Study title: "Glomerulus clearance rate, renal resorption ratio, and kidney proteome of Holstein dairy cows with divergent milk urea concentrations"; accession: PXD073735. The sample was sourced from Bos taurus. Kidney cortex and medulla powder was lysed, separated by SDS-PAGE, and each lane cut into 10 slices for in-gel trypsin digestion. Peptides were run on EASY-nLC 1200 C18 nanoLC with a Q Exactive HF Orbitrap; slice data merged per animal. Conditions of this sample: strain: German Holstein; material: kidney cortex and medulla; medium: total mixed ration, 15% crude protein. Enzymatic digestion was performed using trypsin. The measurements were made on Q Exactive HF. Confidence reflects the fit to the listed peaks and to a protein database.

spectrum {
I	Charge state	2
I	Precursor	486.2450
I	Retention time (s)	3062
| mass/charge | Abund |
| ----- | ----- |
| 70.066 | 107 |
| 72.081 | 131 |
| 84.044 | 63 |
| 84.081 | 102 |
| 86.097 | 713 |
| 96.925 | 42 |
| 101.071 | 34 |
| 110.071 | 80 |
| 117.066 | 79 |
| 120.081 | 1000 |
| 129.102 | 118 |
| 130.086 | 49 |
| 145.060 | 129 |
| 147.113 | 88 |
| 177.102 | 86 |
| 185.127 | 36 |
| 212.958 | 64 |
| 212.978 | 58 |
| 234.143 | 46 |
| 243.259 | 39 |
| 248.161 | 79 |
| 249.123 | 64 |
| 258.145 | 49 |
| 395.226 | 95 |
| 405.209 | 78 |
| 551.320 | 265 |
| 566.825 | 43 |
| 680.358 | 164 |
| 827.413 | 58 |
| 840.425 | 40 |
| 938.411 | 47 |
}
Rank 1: SGFEGVFTK, 0.99
Explained intensity: 62%; Cleavages seen: 6 of 8; Protein match: Nuclear pore complex protein Nup153 (ranbp2, Q9TSZ8); Residues: 187-195; Species: Bos taurus; Order taken from the database: S1-G2, G5-V6
Matched peaks: 72.08 (Imm-V), 84.04 (Imm-E-H2O), 84.08 (Imm-K-NH3), 117.07 (a2), 120.08 (Imm-F), 129.10 (y1-H2O), 130.09 (y1-NH3), 145.06 (b2), 147.11 (y1), 248.16 (y2), 249.12 (internal FT), 395.23 (y3), 405.21 (y7-H2O^2), 551.32 (y5), 680.36 (y6)